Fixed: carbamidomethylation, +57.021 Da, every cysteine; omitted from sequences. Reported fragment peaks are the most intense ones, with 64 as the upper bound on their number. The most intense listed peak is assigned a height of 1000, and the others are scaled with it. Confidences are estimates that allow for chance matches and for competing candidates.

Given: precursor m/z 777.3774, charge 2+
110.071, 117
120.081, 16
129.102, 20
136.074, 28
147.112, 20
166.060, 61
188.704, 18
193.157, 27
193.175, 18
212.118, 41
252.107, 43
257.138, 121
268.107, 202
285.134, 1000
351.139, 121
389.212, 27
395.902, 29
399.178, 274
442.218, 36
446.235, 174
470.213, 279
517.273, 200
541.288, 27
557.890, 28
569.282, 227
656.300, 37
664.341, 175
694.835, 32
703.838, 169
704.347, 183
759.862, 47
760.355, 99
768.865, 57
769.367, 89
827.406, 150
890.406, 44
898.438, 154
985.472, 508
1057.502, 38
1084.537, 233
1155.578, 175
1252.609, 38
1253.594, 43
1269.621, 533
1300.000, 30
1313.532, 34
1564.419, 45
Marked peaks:
  147.112 y1
  389.212 y3
  446.235 y4
  517.273 y5
  664.341 y6
  827.406 y7
  898.438 y8
  985.472 y9
  1084.537 y10
  1155.578 y11
  1269.621 y12
  703.838 y13^2+
  285.134 b2
  399.178 b3
  470.213 b4
  569.282 b5
  890.406 b8
  129.102 y1-H2O
  1252.609 y12-NH3
  694.835 y13-H2O^2+
  257.138 a2
  442.218 a4
  541.288 a5
  768.865 precursor-NH3^2+
  252.107 internal HN
  110.071 imm(H)
  120.081 imm(F)
  136.074 imm(Y)
  769.367 precursor-NH3^2+ isotope
Peptide: FHNAVSAYFAGNQK, confident, 99%
Modifications: none
Matched intensity: 82%
Species: Homo sapiens
Measured neutral mass: 1552.740 Da

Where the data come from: The sample was sourced from Homo sapiens. Fragmented by HCD.